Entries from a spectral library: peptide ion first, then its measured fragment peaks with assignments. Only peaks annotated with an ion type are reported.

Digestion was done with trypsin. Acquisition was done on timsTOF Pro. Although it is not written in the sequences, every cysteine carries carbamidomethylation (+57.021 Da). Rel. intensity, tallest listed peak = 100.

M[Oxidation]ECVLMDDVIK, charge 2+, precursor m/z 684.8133
249.090	6	a2
260.106	10	int(CV)
260.196	10	y2
277.080	11	b2
359.262	6	y3
373.115	6	b3-64
409.116	2	a3
437.112	38	b3
461.168	6	int(MDDV)
474.291	18	y4
508.189	9	a4
536.183	11	b4
589.317	18	y5
621.268	5	a5
649.265	4	b5
652.813	13	prec-64^2
653.314	14	prec-64^2+i
720.355	58	y6
833.439	100	y7
914.494	2	y8-18
932.509	41	y8
946.358	5	b8-64
1045.430	5	b9-64
1092.538	34	y9
1368.614	24	prec
P(correct): 0.99